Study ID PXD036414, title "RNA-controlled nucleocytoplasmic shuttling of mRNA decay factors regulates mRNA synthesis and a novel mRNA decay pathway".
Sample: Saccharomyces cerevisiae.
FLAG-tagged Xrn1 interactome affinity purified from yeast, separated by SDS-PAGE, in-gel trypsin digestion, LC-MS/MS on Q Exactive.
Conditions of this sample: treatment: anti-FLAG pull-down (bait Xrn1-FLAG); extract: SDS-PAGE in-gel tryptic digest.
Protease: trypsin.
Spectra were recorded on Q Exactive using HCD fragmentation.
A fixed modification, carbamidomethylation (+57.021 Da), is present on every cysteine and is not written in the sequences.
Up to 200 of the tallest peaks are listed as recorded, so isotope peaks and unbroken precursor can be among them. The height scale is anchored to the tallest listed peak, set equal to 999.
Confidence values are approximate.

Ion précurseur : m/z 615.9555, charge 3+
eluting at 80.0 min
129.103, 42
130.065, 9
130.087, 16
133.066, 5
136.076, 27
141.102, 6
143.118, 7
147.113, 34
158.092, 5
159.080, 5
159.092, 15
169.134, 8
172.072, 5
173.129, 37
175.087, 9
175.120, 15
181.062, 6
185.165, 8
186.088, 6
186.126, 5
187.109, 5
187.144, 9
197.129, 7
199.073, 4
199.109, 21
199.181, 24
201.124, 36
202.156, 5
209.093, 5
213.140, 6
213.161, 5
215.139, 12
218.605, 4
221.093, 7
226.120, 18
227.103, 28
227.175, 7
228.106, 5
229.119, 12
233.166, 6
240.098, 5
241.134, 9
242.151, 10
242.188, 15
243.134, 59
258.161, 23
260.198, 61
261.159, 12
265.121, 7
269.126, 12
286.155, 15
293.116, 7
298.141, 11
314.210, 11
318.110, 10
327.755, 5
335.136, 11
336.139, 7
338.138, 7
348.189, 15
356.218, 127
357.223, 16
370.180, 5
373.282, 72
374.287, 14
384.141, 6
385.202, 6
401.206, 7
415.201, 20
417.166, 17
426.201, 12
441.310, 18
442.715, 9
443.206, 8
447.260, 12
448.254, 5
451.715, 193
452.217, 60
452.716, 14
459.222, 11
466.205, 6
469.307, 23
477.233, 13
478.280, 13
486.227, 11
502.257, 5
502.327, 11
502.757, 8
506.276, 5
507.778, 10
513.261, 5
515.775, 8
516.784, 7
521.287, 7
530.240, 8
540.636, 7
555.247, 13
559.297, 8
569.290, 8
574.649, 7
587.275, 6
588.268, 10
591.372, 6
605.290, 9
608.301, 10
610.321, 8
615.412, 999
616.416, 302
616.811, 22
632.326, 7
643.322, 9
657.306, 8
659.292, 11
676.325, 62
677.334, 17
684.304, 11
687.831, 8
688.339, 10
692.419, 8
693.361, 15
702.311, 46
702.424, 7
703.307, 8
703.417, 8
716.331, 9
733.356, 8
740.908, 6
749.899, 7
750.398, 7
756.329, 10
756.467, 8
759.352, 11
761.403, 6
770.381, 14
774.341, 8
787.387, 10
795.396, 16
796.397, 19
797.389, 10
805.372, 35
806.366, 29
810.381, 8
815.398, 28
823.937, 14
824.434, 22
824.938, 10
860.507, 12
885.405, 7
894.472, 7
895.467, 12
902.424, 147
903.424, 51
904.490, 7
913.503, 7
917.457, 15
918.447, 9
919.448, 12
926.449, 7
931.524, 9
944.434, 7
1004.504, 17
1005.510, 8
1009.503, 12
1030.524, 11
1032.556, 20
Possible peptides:
1) WVEATDLEPEAQESNK, confident, 99%
PTMs: none | Calculated mass: 1844.8428 Da | Error: +1.0 ppm | Intensity explained: 27% | Protein: CTP synthase 1 (URA7, P28274) | Protein positions: 341-356 | Order not fixed by the main ion series: W1-V2
Annotated peaks: y1 at 147.113, y2 at 261.159, y3 at 348.189, y4 at 477.233, y5 at 605.290, y6 at 676.325, y7 at 805.372, y8 at 902.424, y8^2+ at 451.715, y13^2+ at 716.331, b2 at 286.155, b3 at 415.201, b4 at 486.227, b5 at 587.275, b6 at 702.311, b7 at 815.398, b8 at 944.434, y1-18 at 129.103, y1-17 at 130.087, y4-18 at 459.222, y5-17 at 588.268, y6-17 at 659.292, y8-17 at 885.405, y8-18^2+ at 442.715, y8-17^2+ at 443.206, b6-18 at 684.304, b7-18 at 797.389, a2 at 258.161, int PEA at 298.141, int VEAT at 401.206, int EATD at 417.166, int PEAQ at 426.201, int PEAQE at 555.247, W immonium at 159.092, y8^2+ isotope at 452.217, y8^2+ 2nd isotope at 452.716, y6 isotope at 677.334, y8 isotope at 903.424